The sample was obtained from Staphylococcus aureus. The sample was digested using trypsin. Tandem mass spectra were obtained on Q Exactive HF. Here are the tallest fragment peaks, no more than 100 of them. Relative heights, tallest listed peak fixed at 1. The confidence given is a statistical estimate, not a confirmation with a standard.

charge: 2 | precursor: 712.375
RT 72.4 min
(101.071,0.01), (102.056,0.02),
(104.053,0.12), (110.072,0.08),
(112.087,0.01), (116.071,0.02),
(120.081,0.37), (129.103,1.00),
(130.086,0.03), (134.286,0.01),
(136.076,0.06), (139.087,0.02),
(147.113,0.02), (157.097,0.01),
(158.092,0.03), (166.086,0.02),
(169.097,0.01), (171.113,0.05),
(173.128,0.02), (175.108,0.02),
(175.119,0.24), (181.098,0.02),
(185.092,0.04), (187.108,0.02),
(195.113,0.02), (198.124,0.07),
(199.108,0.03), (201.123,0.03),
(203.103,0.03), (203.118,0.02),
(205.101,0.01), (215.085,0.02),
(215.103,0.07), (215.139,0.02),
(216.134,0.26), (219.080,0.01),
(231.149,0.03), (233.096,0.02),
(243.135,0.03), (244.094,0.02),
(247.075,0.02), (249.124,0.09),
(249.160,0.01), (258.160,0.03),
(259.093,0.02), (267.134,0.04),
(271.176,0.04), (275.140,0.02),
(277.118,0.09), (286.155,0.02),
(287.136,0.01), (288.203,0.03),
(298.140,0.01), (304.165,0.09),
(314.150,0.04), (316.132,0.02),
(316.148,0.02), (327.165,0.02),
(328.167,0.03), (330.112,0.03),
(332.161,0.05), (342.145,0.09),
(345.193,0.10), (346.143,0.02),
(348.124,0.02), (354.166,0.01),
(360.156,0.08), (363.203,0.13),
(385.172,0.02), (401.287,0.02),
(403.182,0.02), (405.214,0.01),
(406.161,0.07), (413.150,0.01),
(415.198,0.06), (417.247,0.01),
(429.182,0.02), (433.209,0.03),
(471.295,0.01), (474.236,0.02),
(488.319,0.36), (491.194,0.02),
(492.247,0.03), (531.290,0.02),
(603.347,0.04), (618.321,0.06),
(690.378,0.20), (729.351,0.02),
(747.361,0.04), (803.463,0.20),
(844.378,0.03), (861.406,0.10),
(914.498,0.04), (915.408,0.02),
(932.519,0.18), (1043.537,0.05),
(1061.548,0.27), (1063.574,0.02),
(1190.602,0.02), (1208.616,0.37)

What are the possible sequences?
SKFEELSDSLIR
Posterior probability: 99%
Alternatives: -

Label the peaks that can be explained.
175.119,y(1)
288.203,y(2)
401.287,y(3)
488.319,y(4)
603.347,y(5)
690.378,y(6)
803.463,y(7)
1061.548,y(9)
1208.616,y(10)
216.134,b(2)
363.203,b(3)
492.247,b(4)
158.092,y(1)-17
271.176,y(2)-17
471.295,y(4)-17
914.498,y(8)-18
1043.537,y(9)-18
1190.602,y(10)-18
198.124,b(2)-18
199.108,b(2)-17
345.193,b(3)-18
474.236,b(4)-18
173.128,internal-LS-28
201.123,internal-LS
215.139,internal-EL-28
243.135,internal-EL
249.124,internal-FE-28
259.093,internal-EE
277.118,internal-FE
298.140,internal-LSD-18
316.148,internal-LSD
403.182,internal-LSDS
405.214,internal-KFE
406.161,internal-FEE
102.056,E immonium
112.087,R-17 immonium
120.081,F immonium

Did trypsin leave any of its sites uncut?
The missed-cleavage count is 1, with no cut after K2.

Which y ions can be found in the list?
y1, y2, y3, y4, y5, y6, y7, y9 and y10.